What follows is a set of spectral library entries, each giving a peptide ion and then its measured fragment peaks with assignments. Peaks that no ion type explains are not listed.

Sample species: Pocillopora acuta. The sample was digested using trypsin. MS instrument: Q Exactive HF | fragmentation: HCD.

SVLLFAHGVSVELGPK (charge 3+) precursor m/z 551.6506
Peak: 120.081 / 33 <imm. F>,
Peak: 129.102 / 26 <y1-H2O>,
Peak: 130.086 / 6 <y1-NH3>,
Peak: 147.113 / 10 <y1>,
Peak: 159.113 / 100 <a2>,
Peak: 187.108 / 36 <b2>,
Peak: 244.165 / 15 <y2>,
Peak: 268.165 / 15 <int(LGP)>,
Peak: 300.194 / 7 <b3>,
Peak: 301.187 / 13 <y3>,
Peak: 374.245 / 7 <int(LLF)>,
Peak: 414.272 / 11 <y4>,
Peak: 511.785 / 35 <y10++>,
Peak: 547.304 / 12 <y11++>,
Peak: 620.838 / 21 <y12++>,
Peak: 677.383 / 16 <y13++>,
Peak: 729.418 / 15 <y7>,
Peak: 733.922 / 28 <y14++>,
Peak: 828.488 / 6 <y8>,
Peak: 885.504 / 44 <y9>,
Peak: 1022.558 / 14 <y10>,
Peak: 1093.592 / 8 <y11>
Assignment confidence: 99%

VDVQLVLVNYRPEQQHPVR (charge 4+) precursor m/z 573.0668
Peak: 175.119 / 31 <y1>,
Peak: 187.107 / 28 <a2>,
Peak: 215.103 / 26 <b2>,
Peak: 314.172 / 15 <b3>,
Peak: 341.218 / 14 <int(VQL)>,
Peak: 371.238 / 12 <y3>,
Peak: 655.339 / 11 <y10++>,
Peak: 712.361 / 57 <y11++>,
Peak: 761.896 / 62 <y12++>,
Peak: 818.444 / 100 <y13++>,
Peak: 867.976 / 50 <y14++>,
Peak: 924.516 / 26 <y15++>,
Peak: 980.021 / 11 <y16-NH3++>,
Peak: 990.507 / 11 <y8>
Assignment confidence: 99%

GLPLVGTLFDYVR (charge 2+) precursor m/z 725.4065
Peak: 120.081 / 35 <imm. F>,
Peak: 136.076 / 25 <imm. Y>,
Peak: 143.118 / 16 <a2>,
Peak: 171.113 / 8 <b2>,
Peak: 175.119 / 23 <y1>,
Peak: 183.149 / 67 <int(LP-CO)>,
Peak: 185.165 / 9 <int(LV-CO)>,
Peak: 187.145 / 6 <int(TL-CO)>,
Peak: 197.129 / 5 <int(TL-H2O)>,
Peak: 211.144 / 68 <int(LP)>,
Peak: 213.161 / 4 <int(LV)>,
Peak: 215.139 / 6 <int(TL)>,
Peak: 268.165 / 22 <b3>,
Peak: 310.212 / 17 <int(PLV)>,
Peak: 367.233 / 11 <int(PLVG)>,
Peak: 437.251 / 19 <y3>,
Peak: 452.324 / 8 <a5>,
Peak: 480.323 / 5 <b5>,
Peak: 552.277 / 6 <y4>,
Peak: 631.355 / 5 <y11-H2O++>,
Peak: 640.356 / 9 <y11++>,
Peak: 699.345 / 19 <y5>,
Peak: 812.432 / 14 <y6>,
Peak: 913.478 / 17 <y7>,
Peak: 952.486 / 8 <y8-H2O>,
Peak: 970.499 / 100 <y8>,
Peak: 1051.565 / 8 <y9-H2O>,
Peak: 1069.569 / 68 <y9>,
Peak: 1182.655 / 14 <y10>,
Peak: 1279.713 / 9 <y11>
Assignment confidence: 99%